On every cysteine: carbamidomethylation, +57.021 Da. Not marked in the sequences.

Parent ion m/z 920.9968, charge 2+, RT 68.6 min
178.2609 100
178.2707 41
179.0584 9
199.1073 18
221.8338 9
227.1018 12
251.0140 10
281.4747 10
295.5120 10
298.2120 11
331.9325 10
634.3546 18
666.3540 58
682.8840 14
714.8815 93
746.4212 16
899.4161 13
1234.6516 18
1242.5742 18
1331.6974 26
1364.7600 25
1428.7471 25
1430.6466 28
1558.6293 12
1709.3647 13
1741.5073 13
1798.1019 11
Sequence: TLPTPPPEVYPTM(ox)LLR (90%)
PTMs: oxidation on M13
Precursor mass error: -0.8 ppm
Share of listed intensity explained: 46%
Bonds covered: 4 of 15
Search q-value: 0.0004
Neutral mass: 1839.979 Da
Explained peaks: 746.42 [y6], 1234.65 [y10], 1331.70 [y11], 666.35 [y11++], 1428.75 [y12], 714.88 [y12++], 634.35 [y11-CH4SO++], 1364.76 [y12-CH4SO], 682.88 [y12-CH4SO++]

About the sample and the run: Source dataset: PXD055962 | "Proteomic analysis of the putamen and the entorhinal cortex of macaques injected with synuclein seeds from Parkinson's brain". Sample details: organism: Papio (baboon). Proteolysis: trypsin. Spectra were acquired by HCD fragmentation; the instrument was Orbitrap Fusion Lumos.